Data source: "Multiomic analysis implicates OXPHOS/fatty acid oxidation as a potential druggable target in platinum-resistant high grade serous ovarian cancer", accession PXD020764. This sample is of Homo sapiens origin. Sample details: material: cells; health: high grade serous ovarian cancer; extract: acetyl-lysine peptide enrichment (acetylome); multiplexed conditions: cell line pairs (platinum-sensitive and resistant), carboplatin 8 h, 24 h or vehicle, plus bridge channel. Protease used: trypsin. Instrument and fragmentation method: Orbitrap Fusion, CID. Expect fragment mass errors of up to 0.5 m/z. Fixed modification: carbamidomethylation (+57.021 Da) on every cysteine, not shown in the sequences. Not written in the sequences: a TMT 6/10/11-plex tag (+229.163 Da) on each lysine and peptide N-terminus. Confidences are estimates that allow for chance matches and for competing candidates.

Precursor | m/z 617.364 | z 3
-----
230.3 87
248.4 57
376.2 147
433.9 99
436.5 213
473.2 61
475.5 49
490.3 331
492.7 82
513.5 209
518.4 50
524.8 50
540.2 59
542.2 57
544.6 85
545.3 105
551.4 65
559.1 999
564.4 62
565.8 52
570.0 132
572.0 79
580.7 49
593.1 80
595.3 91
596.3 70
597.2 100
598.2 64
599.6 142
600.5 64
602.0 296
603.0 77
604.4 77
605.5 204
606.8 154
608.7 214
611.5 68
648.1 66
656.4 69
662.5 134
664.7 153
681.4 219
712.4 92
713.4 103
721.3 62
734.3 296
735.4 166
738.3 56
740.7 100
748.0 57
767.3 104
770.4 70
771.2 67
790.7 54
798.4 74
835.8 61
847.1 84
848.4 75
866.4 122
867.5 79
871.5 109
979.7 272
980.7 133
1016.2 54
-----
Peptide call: FYVQVLHLMNK
Reliability: confident
Elemental formula: C82[13C]8H142N18[15N]2O19S; Monoisotopic mass: 1849.0690 Da; Protein match: RNA-binding region-containing protein 3 (RNPC3, Q96LT9); Position in protein: 182-192; Neutral mass: 1849.070 Da; Order not shown by the fragments: F1-Y2, V3-Q4, L8-N10
Peak assignments: 376.2 y(1); 433.9 b(5)^2; 436.5 y(5)^2; 490.3 y(2) or b(6)^2; 492.7 y(6)^2; 540.2 b(2); 542.2 y(7)^2; 559.1 b(7)^2; 734.3 y(4); 735.4 y(4) M+1; 767.3 b(4); 848.4 b(5)-H2O; 866.4 b(5); 867.5 b(5) M+1; 871.5 y(5)